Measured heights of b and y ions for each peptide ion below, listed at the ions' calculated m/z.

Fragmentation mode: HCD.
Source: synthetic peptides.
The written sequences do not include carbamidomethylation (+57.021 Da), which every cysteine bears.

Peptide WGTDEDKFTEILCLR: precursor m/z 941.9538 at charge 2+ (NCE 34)
- (175.119 25) (y1)
- (244.108 10) (b2)
- (288.203 9) (y2)
- (345.156 5) (b3)
- (448.234 17) (y3)
- (460.183 6) (b4)
- (561.318 23) (y4)
- (589.225 5) (b5)
- (590.331 5) (y9 2+)
- (674.402 33) (y5)
- (704.252 6) (b6)
- (712.366 2) (y11 2+)
- (769.880 4) (y12 2+)
- (803.444 28) (y6)
- (820.403 8) (y13 2+)
- (832.347 5) (b7)
- (848.914 15) (y14 2+)
- (904.492 76) (y7)
- (979.416 6) (b8)
- (1051.560 100) (y8)
- (1179.655 36) (y9)
- (1209.506 2) (b10)
- (1294.682 28) (y10)
- (1423.725 13) (y11)
- (1538.752 9) (y12)
- (1639.800 2) (y13)
- (1696.821 2) (y14)

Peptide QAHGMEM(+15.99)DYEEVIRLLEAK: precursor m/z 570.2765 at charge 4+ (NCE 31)
- (147.113 36) (y1)
- (200.103 2) (b2)
- (218.150 61) (y2)
- (327.637 10) (b6 2+)
- (337.162 2) (b3)
- (347.193 8) (y3)
- (365.235 3) (y6 2+)
- (401.155 8) (b7 2+)
- (421.777 5) (y7 2+)
- (458.668 12) (b8 2+)
- (471.311 17) (y8 2+)
- (525.224 7) (b5)
- (535.832 47) (y9 2+)
- (573.361 3) (y5)
- (600.353 100) (y10 2+)
- (654.266 18) (b6)
- (681.885 59) (y11 2+)
- (729.462 4) (y6)
- (739.398 69) (y12 2+)
- (812.916 4) (y13 2+)
- (842.546 4) (y7)
- (916.329 8) (b8)
- (941.614 3) (y8)
- (1070.657 8) (y9)

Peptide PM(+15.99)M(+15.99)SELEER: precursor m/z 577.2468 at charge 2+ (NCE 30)
- (175.119 35) (y1)
- (245.095 94) (b2)
- (304.162 71) (y2)
- (392.131 18) (b3)
- (433.204 24) (y3)
- (455.203 12) (y7 2+)
- (528.720 53) (y8 2+)
- (546.288 35) (y4)
- (608.205 12) (b5)
- (675.331 24) (y5)
- (721.290 6) (b6)
- (762.363 76) (y6)
- (850.332 12) (b7)
- (909.398 100) (y7)
- (1056.434 24) (y8)

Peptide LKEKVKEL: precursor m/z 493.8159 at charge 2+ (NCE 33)
- (132.102 16) (y1)
- (242.186 27) (b2)
- (261.145 5) (y2)
- (363.747 5) (b6 2+)
- (371.229 16) (b3)
- (389.239 38) (y3)
- (428.269 37) (b7 2+)
- (437.274 100) (y7 2+)
- (488.308 15) (y4)
- (499.324 7) (b4)
- (598.392 17) (b5)
- (616.403 26) (y5)
- (726.487 10) (b6)
- (745.445 87) (y6)
- (855.530 10) (b7)
- (873.540 40) (y7)